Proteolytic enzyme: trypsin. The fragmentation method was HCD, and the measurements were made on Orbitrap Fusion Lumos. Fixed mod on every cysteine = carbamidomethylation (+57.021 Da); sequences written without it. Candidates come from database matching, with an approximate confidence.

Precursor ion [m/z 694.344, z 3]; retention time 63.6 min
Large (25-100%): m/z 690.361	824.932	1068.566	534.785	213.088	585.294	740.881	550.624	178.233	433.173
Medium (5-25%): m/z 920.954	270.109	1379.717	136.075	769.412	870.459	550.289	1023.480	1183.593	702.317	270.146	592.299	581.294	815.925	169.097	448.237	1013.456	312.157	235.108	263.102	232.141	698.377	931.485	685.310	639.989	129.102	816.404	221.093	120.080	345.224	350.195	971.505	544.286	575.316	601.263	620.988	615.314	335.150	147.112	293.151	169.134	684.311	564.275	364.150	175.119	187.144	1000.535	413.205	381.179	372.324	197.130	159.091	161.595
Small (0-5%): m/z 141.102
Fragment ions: 136.08 is Y immonium | 141.10 is PA-28 internal | 169.10 is PA internal | 169.13 is PV-28 internal | 175.12 is y1 | 197.13 is PV internal | 213.09 is PD internal | 221.09 is b2 | 270.11 is GPD internal | 270.15 is PAT internal | 293.15 is y4^2 | 312.16 is PVD internal | 335.15 is y2 | 381.18 is PDPA internal | 413.21 is TPVD internal | 433.17 is b4 | 448.24 is y3 | 534.79 is y9^2 | 581.29 is PATPVD internal | 585.29 is y4 | 592.30 is y10^2 | 601.26 is b6 | 639.99 is y18^3 | 690.36 is y12^2 | 698.38 is y5 | 702.32 is b7 | 740.88 is y13^2 | 769.41 is y6 | 815.93 is y15-18^2 | 824.93 is y15^2 | 870.46 is y7 | 971.51 is y8 | 1013.46 is b10 | 1068.57 is y9 | 1183.59 is y10 | 1379.72 is y12
Possible peptides:
1. YGPDPATPVDPTTAIHLCR (confidence 99%)
Explained intensity: 71%
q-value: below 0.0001
Measured neutral mass: 2080.010 Da